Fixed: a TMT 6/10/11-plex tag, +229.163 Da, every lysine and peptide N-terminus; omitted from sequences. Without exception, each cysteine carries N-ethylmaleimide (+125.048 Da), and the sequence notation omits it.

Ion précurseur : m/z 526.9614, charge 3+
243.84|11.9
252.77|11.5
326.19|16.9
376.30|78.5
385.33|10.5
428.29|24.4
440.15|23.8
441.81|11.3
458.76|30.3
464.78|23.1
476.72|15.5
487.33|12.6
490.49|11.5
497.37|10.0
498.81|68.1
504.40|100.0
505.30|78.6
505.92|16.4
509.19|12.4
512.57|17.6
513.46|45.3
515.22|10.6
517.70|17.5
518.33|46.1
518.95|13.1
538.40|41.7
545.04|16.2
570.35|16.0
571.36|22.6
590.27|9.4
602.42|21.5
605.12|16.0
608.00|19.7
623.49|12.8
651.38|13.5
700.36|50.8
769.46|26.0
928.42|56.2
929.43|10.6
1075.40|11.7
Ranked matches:
- ELVECFQK, probability 99%
Modified residues: only the fixed ones
Chemical formula: C66[13C]8H117N13[15N]2O20S
Calculated monoisotopic mass: 1577.8529 Da
Matched intensity: 45%
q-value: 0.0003
Protein match: Delta(3,5)-Delta(2,4)-dienoyl-CoA isomerase, mitochondrial (Ech1, O35459)
Precursor neutral mass: 1577.862 Da
Residues the ladder does not order: E1-V3
Peak labels: y1+ = 376.30; y2+ = 504.40; y2++ = 252.77; y3+ = 651.38; y3++ = 326.19; y4++ = 440.15; b3+ = 571.36; b4+ = 700.36; b5+ = 928.42; b5++ = 464.78; b6+ = 1075.40; b6++ = 538.40; y2-NH3+ = 487.33; b5+ M+1 = 929.43

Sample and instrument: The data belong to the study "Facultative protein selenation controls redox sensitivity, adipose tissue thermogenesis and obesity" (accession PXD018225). Sample source (organism): Mus musculus. Cleavage enzyme: trypsin. Fragment spectra were generated by CID and measured on LTQ Orbitrap Velos. Fragment m/z values are accurate only to about 0.5.